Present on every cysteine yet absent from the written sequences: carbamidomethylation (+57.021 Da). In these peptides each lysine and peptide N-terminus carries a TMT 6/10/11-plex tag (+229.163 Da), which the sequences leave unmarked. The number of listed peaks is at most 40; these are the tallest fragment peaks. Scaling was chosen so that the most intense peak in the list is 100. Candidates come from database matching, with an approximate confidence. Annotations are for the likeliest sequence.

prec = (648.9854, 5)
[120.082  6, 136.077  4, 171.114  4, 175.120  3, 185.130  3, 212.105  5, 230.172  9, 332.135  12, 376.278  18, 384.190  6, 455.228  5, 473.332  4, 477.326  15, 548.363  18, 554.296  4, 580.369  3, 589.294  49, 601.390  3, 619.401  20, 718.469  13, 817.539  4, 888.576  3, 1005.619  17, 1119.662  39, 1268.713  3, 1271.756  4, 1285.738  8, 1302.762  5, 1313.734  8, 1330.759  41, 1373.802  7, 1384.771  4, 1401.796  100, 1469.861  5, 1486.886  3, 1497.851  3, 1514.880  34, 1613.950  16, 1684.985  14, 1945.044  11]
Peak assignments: y1 +K 376.278; y2 +T 477.326; y3 +A 548.363; y4 +A 619.401; y5 +V 718.469; y6 +V 817.539; y7 +A 888.576; y11 1271.756; b5 1005.619; b6 +N 1119.662; b8 +PN 1330.759; b9 +A 1401.796; b10 +I 1514.880; b11 +V 1613.950; b12 +A 1684.985; y4-H2O 601.390; b8-NH3 1313.734; b9-NH3 1384.771; b10-NH3 1497.851; b22-H2O^2+ 1302.762; b24-H2O^2+ 1373.802; a10 1486.886; internal-VA 171.114; internal-AI 185.130; internal-NP 212.105; internal-PSAQ 384.190; internal-PSAQA 455.228; internal-PSAQAV 554.296; imm. F 120.082; whole tag 230.172
Ranking:
* KFVGDNPNAIVAIATPSAQAVVAATK [0.99]
Mods: only the fixed ones
Formula: C138[13C]12H249N34[15N]3O41
Error: +1.7 ppm
Explained intensity: 81%
Bond coverage: 15 of 25
Protein: ABC transporter substrate-binding protein (H16_A1399, Q0KBT6)
Position in protein: 86-111
Observed mass: 3239.891 Da

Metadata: The sample was obtained from Cupriavidus necator H16. Experimental condition: strain: H16; material: cells. The peptides come from proteins digested with trypsin. Tandem mass spectra were obtained on Q Exactive. Fragment m/z values are singly charged equivalents where a charge could be assigned, and as recorded otherwise.